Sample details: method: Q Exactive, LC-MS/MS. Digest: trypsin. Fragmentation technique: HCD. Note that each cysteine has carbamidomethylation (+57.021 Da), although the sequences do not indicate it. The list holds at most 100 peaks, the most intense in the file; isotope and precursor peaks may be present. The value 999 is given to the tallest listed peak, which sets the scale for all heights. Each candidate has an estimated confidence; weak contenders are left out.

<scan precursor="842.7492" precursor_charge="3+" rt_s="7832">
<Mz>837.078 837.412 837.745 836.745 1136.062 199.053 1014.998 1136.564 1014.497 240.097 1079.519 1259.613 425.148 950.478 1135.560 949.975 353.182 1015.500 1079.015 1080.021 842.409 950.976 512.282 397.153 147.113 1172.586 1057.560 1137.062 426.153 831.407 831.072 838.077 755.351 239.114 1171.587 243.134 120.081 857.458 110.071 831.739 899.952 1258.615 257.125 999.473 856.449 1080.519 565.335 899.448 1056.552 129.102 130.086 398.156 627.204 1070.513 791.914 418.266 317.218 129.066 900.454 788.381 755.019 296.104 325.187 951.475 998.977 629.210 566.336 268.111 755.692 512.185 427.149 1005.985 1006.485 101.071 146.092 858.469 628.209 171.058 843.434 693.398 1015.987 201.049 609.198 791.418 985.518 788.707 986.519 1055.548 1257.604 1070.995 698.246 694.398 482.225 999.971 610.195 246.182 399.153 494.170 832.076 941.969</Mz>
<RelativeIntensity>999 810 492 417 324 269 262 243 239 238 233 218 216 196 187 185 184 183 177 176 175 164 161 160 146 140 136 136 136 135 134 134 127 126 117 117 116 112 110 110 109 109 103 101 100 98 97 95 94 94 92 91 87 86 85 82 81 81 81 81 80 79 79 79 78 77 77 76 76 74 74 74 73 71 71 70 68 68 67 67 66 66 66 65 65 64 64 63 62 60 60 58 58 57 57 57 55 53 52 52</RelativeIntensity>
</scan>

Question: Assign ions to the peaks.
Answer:
precursor-NH3^3+	837.08
precursor-NH3^3+ isotope	837.41
precursor-NH3^3+ 2nd isotope	837.75
precursor-H2O^3+	836.75
y19^2+ isotope	1136.06
y17^2+ isotope	1015.00
y19^2+ 2nd isotope	1136.56
y17^2+	1014.50
b2-NH3	240.10
y18^2+ isotope	1079.52
y16^2+ isotope	950.48
y19^2+	1135.56
y16^2+	949.98
b3-NH3	353.18
y17^2+ 2nd isotope	1015.50
y18^2+	1079.02
y18^2+ 2nd isotope	1080.02
y16^2+ 2nd isotope	950.98
y4	512.28
y1	147.11
y19^2+ 3rd isotope	1137.06
precursor-NH3^3+ 3rd isotope	838.08
b2-H2O	239.11
internal LE	243.13
immonium H	110.07
y15^2+ isotope	899.95
b2	257.13
b17-H2O^2+ isotope	999.47
y18^2+ 3rd isotope	1080.52
y15^2+	899.45
y1-H2O	129.10
y1-NH3	130.09
y18-NH3^2+	1070.51
y13^2+ isotope	791.91
y15^2+ 2nd isotope	900.45
y16^2+ 3rd isotope	951.48
b17-H2O^2+	998.98
y17-NH3^2+	1005.99
y17-NH3^2+ isotope	1006.49
a1	101.07
y13^2+	791.42
b4-NH3	482.23
b17-H2O^2+ 2nd isotope	999.97
y2	246.18

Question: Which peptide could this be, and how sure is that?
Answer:
1. QQLEETSEIRSDLEQLDHEVK (very strong)

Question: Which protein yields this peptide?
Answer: Microtubule-actin cross-linking factor 1, isoforms 1/2/3/4/5 (MACF1, Q9UPN3), residues 4726 to 4746.

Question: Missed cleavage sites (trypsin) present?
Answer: 1 altogether: after R10.

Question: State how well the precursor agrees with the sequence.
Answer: m/z calculated: 842.7488. Resulting error: +0.5 ppm.

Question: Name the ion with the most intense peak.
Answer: m/z 837.078 is labelled precursor-NH3^3+, which refers to the whole peptide after loss of ammonia.